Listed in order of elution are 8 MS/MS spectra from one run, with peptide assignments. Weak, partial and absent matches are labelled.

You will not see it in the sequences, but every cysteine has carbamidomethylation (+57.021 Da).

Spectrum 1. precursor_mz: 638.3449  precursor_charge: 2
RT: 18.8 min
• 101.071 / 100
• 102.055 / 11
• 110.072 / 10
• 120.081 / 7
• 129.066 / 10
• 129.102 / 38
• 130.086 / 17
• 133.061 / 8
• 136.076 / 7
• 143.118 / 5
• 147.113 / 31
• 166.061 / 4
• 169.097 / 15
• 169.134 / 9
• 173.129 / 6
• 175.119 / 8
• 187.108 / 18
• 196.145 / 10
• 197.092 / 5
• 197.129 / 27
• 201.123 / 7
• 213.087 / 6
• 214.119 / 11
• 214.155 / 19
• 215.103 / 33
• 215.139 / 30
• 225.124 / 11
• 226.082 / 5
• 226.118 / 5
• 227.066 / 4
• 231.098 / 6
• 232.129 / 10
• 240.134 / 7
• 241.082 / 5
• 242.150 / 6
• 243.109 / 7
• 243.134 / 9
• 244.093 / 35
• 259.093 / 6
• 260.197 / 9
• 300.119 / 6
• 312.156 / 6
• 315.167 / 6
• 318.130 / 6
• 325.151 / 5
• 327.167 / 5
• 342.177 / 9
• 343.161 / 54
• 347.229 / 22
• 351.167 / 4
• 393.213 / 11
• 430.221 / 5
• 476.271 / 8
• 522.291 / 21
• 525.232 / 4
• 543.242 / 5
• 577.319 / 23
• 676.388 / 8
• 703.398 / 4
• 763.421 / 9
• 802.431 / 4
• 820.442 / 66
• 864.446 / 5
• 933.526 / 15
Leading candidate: VN[+0.9840]QIGSVTESIK 0.85; or VNQ[+0.9840]IGSVTESIK 0.10
The fragments leave the site open.
Precursor error: +2.7 ppm
Peak assignments (first sequence): {"y1": 147.113, "y2": 260.197, "y3": 347.229, "y4": 476.271, "y5": 577.319, "y6": 676.388, "y7": 763.421, "y8": 820.442, "y9": 933.526, "b2": 215.103, "b3": 343.161, "y1-H2O": 129.102, "y1-NH3": 130.086, "y8-H2O": 802.431, "y10-H2O(2+)": 522.291, "b2-H2O": 197.092, "b3-H2O": 325.151, "a2": 187.108, "a3": 315.167, "internal TES-H2O": 300.119, "internal TES": 318.130, "Q immonium": 101.071, "E immonium": 102.055}

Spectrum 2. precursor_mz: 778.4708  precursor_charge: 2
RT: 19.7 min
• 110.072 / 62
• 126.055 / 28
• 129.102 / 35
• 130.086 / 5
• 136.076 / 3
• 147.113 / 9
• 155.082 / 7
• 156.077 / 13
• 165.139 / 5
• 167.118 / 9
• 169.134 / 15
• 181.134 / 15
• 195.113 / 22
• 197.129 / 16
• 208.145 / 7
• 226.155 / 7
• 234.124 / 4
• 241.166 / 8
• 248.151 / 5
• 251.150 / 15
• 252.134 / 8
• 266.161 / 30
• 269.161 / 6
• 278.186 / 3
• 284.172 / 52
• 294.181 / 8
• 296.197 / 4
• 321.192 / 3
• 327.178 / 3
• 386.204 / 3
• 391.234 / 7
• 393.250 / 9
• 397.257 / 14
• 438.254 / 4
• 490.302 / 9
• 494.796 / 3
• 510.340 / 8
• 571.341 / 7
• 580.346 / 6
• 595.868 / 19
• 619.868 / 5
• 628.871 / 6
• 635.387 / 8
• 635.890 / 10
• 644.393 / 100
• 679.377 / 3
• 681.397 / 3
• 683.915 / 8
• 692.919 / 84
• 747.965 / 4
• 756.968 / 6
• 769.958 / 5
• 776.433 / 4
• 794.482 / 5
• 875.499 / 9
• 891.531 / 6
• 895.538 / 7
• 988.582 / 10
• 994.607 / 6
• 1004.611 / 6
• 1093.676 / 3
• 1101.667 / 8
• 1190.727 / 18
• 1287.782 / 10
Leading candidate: [+43.0058]-KPPPVVTNAVIIHK 0.80; or K[+43.0058]PPPVVTNAVIIHK 0.10
The fragments leave the site open.
Peak assignments (first sequence): {"y1": 147.113, "y2": 284.172, "y3": 397.257, "y4": 510.340, "y7": 794.482, "y8": 895.538, "y9": 994.607, "y10": 1093.676, "y11": 1190.727, "y11(2+)": 595.868, "y12": 1287.782, "y12(2+)": 644.393, "y13(2+)": 692.919, "b2": 269.161, "b11(2+)": 580.346, "y1-H2O": 129.102, "y1-NH3": 130.086, "y2-H2O": 266.161, "y12-H2O(2+)": 635.387, "y13-H2O(2+)": 683.915, "b2-H2O": 251.150, "b2-NH3": 252.134, "b11-H2O(2+)": 571.341, "a2": 241.166, "prec-NH3(2+)": 769.958, "internal PP-CO": 167.118, "internal PV-CO": 169.134, "internal PP": 195.113, "internal PV": 197.129, "internal PPV": 294.181, "internal PVV": 296.197, "internal VTNA": 386.204, "internal PPPV": 391.234, "internal PPVV": 393.250, "internal PPPVV": 490.302, "H immonium": 110.072, "y12-H2O(2+) isotope": 635.890}

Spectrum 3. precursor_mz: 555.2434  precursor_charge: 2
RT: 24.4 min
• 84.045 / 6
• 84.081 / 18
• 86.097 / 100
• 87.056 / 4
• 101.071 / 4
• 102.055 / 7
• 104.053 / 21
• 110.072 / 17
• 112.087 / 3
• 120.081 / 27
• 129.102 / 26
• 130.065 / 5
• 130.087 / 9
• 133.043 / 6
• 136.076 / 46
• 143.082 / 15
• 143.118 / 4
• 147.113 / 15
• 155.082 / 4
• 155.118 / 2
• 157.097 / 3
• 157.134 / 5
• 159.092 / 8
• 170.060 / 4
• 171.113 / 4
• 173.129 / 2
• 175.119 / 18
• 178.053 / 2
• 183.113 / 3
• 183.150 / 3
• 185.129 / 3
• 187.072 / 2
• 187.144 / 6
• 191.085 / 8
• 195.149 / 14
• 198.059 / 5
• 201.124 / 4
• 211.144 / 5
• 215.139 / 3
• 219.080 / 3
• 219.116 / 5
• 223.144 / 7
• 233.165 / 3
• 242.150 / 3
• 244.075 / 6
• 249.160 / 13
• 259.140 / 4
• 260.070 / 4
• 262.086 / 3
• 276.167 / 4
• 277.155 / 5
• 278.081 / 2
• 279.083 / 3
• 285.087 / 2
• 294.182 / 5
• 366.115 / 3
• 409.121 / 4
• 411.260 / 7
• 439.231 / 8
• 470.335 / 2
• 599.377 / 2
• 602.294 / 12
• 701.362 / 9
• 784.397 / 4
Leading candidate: [+43.0058]-SMM[+15.9949]VYYTR 0.65; or [+43.0058]-SM[+15.9949]MVYYTR 0.10; or anything else 0.25
The fragments leave the site open.
Peak assignments (first sequence): {"y1": 175.119, "y2": 276.167, "y3": 439.231, "y4": 602.294, "y5": 701.362, "b2": 262.086, "b3": 409.121, "y2-NH3": 259.140, "y6-CH4SO": 784.397, "b2-H2O": 244.075, "M immonium": 104.053, "R-NH3 immonium": 112.087, "Y immonium": 136.076}

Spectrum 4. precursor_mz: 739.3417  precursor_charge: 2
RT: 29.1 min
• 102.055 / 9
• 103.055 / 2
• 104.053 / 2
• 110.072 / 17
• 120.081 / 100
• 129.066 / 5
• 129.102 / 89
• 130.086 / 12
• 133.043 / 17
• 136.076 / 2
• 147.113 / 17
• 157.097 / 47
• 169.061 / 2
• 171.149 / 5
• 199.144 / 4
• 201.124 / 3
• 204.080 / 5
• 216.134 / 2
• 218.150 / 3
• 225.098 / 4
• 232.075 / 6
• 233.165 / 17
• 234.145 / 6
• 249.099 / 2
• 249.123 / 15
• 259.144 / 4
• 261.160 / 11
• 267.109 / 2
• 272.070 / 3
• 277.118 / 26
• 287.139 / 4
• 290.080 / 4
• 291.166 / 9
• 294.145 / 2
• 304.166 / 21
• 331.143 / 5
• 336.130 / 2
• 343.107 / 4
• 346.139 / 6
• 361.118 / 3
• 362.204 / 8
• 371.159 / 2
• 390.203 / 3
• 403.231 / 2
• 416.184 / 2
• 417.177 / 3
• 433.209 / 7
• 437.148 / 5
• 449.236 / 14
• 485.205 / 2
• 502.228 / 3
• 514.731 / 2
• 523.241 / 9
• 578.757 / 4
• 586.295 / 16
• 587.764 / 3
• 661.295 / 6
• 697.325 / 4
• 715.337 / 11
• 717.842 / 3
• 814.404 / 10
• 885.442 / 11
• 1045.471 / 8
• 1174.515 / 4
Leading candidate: [+43.0058]-IFECAVEHSAGSK 0.90
Precursor error: +1.4 ppm
Peak assignments: {"y1": 147.113, "y2": 234.145, "y3": 291.166, "y4": 362.204, "y5": 449.236, "y6": 586.295, "y7": 715.337, "y8": 814.404, "y9": 885.442, "y10": 1045.471, "y10(2+)": 523.241, "y11": 1174.515, "y11(2+)": 587.764, "y12(2+)": 661.295, "b1": 157.097, "b2": 304.166, "b3": 433.209, "y1-NH3": 130.086, "y2-H2O": 216.134, "y7-H2O": 697.325, "y10-NH3(2+)": 514.731, "y11-H2O(2+)": 578.757, "a1": 129.102, "internal AG": 129.066, "internal CA-CO": 204.080, "internal HS": 225.098, "internal CA": 232.075, "internal EH-H2O": 249.099, "internal FE-CO": 249.123, "internal EH": 267.109, "internal EC-H2O": 272.070, "internal FE": 277.118, "internal EC": 290.080, "internal CAV": 331.143, "internal ECA-H2O": 343.107, "internal ECA": 361.118, "internal FEC": 437.148, "E immonium": 102.055, "H immonium": 110.072, "F immonium": 120.081, "C(cam) immonium": 133.043}

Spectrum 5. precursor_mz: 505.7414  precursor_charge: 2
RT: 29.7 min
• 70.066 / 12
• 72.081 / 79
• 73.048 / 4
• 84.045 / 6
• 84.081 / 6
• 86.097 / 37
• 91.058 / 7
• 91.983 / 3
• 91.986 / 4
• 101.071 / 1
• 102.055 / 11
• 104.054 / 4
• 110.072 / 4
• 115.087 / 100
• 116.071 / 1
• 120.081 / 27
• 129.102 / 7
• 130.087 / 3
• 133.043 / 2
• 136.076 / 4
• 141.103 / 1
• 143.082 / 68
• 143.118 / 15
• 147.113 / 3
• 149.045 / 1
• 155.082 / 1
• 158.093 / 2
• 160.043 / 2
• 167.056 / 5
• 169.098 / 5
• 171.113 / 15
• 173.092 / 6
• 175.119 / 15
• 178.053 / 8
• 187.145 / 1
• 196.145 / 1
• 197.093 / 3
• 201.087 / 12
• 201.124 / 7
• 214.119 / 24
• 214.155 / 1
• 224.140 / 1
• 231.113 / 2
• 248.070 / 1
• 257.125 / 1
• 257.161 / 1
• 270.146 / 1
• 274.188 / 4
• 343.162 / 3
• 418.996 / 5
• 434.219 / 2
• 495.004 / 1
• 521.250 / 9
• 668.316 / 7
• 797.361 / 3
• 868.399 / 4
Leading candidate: [+43.0058]-VAEFSCVR 0.90
Precursor error: +3.1 ppm
Peak assignments: {"y1": 175.119, "y2": 274.188, "y3": 434.219, "y4": 521.250, "y5": 668.316, "y6": 797.361, "y7": 868.399, "b1": 143.082, "b2": 214.119, "b3": 343.162, "y1-NH3": 158.093, "y2-NH3": 257.161, "a1": 115.087, "internal AE-CO": 173.092, "internal AE": 201.087, "internal SC": 248.070, "V immonium": 72.081, "E-H2O immonium": 84.045, "E immonium": 102.055, "F immonium": 120.081, "C(cam) immonium": 133.043}

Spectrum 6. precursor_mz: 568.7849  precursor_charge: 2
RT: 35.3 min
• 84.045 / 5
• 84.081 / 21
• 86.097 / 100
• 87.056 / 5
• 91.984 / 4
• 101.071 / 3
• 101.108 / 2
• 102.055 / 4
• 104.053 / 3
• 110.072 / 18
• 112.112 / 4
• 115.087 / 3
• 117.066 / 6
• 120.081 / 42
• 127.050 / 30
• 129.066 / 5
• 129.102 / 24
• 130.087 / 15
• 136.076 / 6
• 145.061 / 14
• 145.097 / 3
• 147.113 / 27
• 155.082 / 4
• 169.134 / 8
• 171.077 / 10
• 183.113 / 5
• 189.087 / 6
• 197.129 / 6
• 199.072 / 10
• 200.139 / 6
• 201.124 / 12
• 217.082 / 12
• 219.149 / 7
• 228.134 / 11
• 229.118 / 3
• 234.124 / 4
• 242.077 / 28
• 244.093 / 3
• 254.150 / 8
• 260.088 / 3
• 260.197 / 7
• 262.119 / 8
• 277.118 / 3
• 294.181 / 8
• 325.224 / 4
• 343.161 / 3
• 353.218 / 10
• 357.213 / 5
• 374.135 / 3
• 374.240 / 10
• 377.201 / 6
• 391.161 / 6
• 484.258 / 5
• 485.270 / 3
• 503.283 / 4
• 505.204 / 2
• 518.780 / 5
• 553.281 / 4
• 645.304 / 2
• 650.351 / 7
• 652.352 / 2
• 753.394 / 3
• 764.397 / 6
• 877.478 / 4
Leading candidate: [+43.0058]-TDLNFENLK 0.90
Precursor error: +3.8 ppm
Peak assignments: {"y1": 147.113, "y2": 260.197, "y3": 374.240, "y4": 503.283, "y5": 650.351, "y6": 764.397, "y7": 877.478, "b1": 145.061, "b2": 260.088, "y1-H2O": 129.102, "y1-NH3": 130.087, "y3-NH3": 357.213, "y4-H2O": 485.270, "b2-H2O": 242.077, "a1": 117.066, "internal LN-CO": 200.139, "internal DL-CO": 201.124, "internal LN": 228.134, "internal DL": 229.118, "internal NF-CO": 234.124, "internal EN": 244.093, "internal NF": 262.119, "internal FE": 277.118, "internal DLN": 343.161, "internal NFE": 391.161, "internal NFEN": 505.204, "E-H2O immonium": 84.045, "K-NH3 immonium": 84.081, "L/I immonium": 86.097, "N immonium": 87.056, "K immonium": 101.108, "E immonium": 102.055, "F immonium": 120.081}

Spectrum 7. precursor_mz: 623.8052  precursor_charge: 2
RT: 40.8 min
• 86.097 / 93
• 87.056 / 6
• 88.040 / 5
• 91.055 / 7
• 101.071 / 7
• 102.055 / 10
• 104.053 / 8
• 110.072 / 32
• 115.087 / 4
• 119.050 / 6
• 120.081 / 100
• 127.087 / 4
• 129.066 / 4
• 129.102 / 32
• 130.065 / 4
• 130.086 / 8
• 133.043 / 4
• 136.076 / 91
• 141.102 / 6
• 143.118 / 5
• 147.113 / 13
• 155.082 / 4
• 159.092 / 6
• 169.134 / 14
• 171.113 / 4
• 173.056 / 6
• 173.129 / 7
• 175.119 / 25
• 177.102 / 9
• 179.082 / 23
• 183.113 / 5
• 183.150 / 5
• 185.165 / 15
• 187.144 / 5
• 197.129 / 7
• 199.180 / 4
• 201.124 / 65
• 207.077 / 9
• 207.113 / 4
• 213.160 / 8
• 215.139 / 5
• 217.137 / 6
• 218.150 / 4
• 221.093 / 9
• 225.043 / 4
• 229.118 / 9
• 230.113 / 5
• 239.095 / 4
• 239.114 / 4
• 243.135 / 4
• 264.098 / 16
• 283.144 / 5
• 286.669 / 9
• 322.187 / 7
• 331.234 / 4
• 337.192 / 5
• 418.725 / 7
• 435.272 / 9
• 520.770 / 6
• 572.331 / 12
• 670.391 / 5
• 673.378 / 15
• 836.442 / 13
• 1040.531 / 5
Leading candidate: [+43.0058]-YGFYTHLFR 0.85; or anything else 0.15
Precursor error: +2.2 ppm
Peak assignments: {"y1": 175.119, "y2": 322.187, "y3": 435.272, "y4": 572.331, "y4(2+)": 286.669, "y5": 673.378, "y5(2+)": 337.192, "y6": 836.442, "y6(2+)": 418.725, "y8": 1040.531, "y8(2+)": 520.770, "b1": 207.077, "b2": 264.098, "a1": 179.082, "internal TH": 239.114, "L/I immonium": 86.097, "H immonium": 110.072, "F immonium": 120.081, "Y immonium": 136.076}

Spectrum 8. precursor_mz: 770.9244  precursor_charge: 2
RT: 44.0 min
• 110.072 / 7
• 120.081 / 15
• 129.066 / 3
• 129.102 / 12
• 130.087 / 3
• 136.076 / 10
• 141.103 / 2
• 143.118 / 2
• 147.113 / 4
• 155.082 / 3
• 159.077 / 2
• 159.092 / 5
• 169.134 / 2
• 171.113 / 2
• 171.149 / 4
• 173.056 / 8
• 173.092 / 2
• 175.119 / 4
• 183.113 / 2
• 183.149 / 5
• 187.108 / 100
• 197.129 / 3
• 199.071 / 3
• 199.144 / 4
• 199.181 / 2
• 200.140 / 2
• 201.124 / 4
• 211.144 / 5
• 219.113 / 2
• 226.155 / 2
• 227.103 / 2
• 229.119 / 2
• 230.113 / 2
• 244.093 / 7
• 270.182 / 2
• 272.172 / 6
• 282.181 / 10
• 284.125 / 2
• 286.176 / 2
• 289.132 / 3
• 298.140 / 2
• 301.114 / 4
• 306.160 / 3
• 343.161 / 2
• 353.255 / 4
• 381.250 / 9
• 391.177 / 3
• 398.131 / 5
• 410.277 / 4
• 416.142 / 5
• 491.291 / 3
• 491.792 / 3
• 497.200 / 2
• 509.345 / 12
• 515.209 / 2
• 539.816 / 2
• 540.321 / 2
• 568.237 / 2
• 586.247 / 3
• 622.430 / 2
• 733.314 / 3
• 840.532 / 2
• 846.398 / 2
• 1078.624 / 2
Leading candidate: DGAGDVAFIKPLAVPA 0.99
Precursor error: +3.0 ppm
Peak assignments: {"y2": 187.108, "y3": 286.176, "b2": 173.056, "b3": 244.093, "b4": 301.114, "b5": 416.142, "b6": 515.209, "b7": 586.247, "b8": 733.314, "b9": 846.398, "b5-H2O": 398.131, "b6-H2O": 497.200, "b7-H2O": 568.237, "internal GA": 129.066, "internal VA-CO": 143.118, "internal VP-CO": 169.134, "internal VA": 171.113, "internal PL-CO": 183.149, "internal VP": 197.129, "internal PL": 211.144, "internal AF": 219.113, "internal KP": 226.155, "internal PLA": 282.181, "internal AGDV": 343.161, "internal PLAV": 381.250, "internal KPLA": 410.277, "F immonium": 120.081}

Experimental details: Proteins were digested with trypsin. Instrument: Q Exactive; fragmentation: HCD.